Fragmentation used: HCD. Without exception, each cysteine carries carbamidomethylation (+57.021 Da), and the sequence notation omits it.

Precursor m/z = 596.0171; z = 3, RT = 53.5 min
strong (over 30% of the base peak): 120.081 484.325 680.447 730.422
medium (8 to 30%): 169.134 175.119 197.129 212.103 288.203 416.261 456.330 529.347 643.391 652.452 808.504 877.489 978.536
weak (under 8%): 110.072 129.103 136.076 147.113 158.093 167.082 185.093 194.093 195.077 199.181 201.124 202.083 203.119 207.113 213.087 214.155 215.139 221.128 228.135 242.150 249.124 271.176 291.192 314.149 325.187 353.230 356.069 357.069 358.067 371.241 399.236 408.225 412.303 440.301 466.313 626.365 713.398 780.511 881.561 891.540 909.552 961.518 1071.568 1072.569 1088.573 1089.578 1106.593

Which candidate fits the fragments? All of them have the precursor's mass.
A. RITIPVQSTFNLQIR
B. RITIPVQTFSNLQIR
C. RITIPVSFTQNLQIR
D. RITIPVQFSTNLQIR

B, i.e. RITIPVQTFSNLQIR.

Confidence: 99%
Explained peaks: y1 175.12 | y2 288.20 | y3 416.26 | y4 529.35 | y5 643.39 | y6 730.42 | y7 877.49 | y8 978.54 | y9 1106.59 | b3 371.24 | b4 484.33 | b5++ 291.19 | b6 680.45 | b7 808.50 | b8 909.55 | y1-NH3 158.09 | y2-NH3 271.18 | y3-NH3 399.24 | y5-NH3 626.37 | y6-NH3 713.40 | y8-NH3 961.52 | y9-NH3 1089.58 | b3-H2O 353.23 | b4-H2O 466.31 | b8-H2O 891.54 | a4 456.33 | a6 652.45 | a7 780.51 | a8 881.56 | internal PV-CO 169.13 | internal PV 197.13 | internal SN 202.08 | internal LQ-CO 214.16 | internal IT 215.14 | internal TF-CO 221.13 | internal VQ 228.14 | internal LQ 242.15 | internal TF 249.12 | internal PVQ 325.19 | imm(F) 120.08